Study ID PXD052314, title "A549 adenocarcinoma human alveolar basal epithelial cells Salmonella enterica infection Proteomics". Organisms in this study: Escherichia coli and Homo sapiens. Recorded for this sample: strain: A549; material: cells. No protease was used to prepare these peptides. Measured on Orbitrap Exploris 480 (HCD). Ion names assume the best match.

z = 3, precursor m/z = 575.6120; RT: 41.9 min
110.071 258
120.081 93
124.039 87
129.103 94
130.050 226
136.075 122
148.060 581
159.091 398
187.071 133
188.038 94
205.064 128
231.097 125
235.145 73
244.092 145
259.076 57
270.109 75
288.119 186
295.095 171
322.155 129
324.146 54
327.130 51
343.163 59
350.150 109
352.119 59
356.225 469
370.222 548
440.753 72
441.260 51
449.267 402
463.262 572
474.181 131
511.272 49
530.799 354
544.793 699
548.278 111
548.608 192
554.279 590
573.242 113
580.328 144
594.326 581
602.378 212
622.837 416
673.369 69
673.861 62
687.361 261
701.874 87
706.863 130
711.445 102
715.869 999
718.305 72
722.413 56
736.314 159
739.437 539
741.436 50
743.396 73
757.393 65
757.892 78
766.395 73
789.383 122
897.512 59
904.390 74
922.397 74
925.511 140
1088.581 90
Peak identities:
148.06	y1 +E
295.10	y2 +M(+15.99)
352.12	y3 +G
602.38	b5
739.44	b6 +H
370.22	b6++
925.51	b7 +W
463.26	b7++
1088.58	b8 +Y
544.79	b8++
594.33	b9++ +V
622.84	b10++ +G
687.36	b11++ +E
715.87	b12++ +G
789.38	b13++ +M(+15.99)
130.05	y1-H2O
231.10	y2-CH4SO
288.12	y3-CH4SO
474.18	y5-CH4SO
736.31	y7-CH4SO
922.40	y8-CH4SO
722.41	b6-NH3
706.86	b12-H2O++
711.45	a6
554.28	precursor-CH4SO+++
187.07	GE internal
205.06	GM(+15.99) internal
244.09	GEG internal
322.16	WY-CO internal
324.15	HW internal
343.16	VGEG internal
350.15	WY internal
110.07	H immonium
120.08	F immonium
136.08	Y immonium
159.09	W immonium
Candidates, best first: {"KRAFVHWYVGEGM(+15.99)E": 0.99}
Theoretical neutral mass: 1723.8141 Da | Error: +0.1 ppm | Intensity explained: 74% | Bond coverage: 9 of 13 | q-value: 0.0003 | Observed mass: 1723.814 Da | Residues whose order the peaks leave open: K1-V5